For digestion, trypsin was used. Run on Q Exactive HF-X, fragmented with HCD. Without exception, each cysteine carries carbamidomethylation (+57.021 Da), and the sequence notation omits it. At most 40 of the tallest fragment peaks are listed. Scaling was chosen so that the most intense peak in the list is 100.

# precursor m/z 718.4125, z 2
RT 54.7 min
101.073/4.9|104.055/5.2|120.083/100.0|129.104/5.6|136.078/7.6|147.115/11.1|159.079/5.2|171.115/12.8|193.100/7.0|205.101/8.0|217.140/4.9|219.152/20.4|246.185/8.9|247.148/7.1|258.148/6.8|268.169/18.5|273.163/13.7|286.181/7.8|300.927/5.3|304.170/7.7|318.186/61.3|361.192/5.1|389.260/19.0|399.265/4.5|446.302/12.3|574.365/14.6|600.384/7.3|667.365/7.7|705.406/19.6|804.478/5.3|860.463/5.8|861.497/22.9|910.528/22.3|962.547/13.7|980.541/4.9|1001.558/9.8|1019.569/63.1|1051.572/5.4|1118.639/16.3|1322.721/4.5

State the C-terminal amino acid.
K, that is, lysine.

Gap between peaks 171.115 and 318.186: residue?
Here the gap is 147.071, a match for phenylalanine (F) with its residue mass of 147.068.

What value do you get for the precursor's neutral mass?
1434.810 Da, where the mass equals 2 times (m/z − 1.00728).

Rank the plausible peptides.
IGFVGTGVMGASIVK (0.99)

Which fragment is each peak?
[(147.115, "y1+"), (246.185, "y2+"), (446.302, "y4+"), (574.365, "y6+"), (705.406, "y7+"), (804.478, "y8+"), (861.497, "y9+"), (962.547, "y10+"), (1019.569, "y11+"), (1118.639, "y12+"), (1322.721, "y14+"), (171.115, "b2+"), (318.186, "b3+"), (129.104, "y1-H2O+"), (1001.558, "y11-H2O+"), (159.079, "int(GT)"), (205.101, "int(GF)"), (219.152, "int(FV-CO)"), (247.148, "int(FV)"), (258.148, "int(VGT)"), (304.170, "int(GFV)"), (361.192, "int(GFVG)"), (104.055, "immonium M"), (120.083, "immonium F")]

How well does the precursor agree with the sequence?
The error is +13.9 ppm, given a calculated m/z of 718.4025.

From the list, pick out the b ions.
b2 and b3.